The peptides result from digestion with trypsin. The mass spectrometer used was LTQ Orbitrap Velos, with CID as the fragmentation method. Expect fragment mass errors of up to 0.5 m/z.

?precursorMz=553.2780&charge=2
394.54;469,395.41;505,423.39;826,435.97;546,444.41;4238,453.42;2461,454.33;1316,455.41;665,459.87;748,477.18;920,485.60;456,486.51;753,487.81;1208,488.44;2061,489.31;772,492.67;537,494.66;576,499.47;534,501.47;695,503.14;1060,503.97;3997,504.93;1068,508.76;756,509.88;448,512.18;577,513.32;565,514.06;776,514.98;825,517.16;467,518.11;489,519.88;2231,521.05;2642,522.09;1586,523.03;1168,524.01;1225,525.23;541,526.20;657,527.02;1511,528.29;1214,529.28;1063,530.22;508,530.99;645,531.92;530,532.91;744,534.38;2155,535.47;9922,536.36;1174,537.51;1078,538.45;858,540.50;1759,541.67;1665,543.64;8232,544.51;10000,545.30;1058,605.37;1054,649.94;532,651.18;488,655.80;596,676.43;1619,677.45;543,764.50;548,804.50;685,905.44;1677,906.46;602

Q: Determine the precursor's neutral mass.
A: 1104.541 Da, calculated as (m/z − 1.00728) × 2.

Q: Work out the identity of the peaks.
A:
477.18  y(5)
605.37  y(6) +Q
676.43  y(7) +A
804.50  y(8) +Q
905.44  y(9) +T
453.42  y(9)^2+
503.97  y(10)^2+ +T
501.47  b(5)
444.41  y(9)-H2O^2+
544.51  parent-H2O^2+
677.45  y(7) M+1
906.46  y(9) M+1

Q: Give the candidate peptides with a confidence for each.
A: {"VTTQAQSGDAK": "very high, 98%"}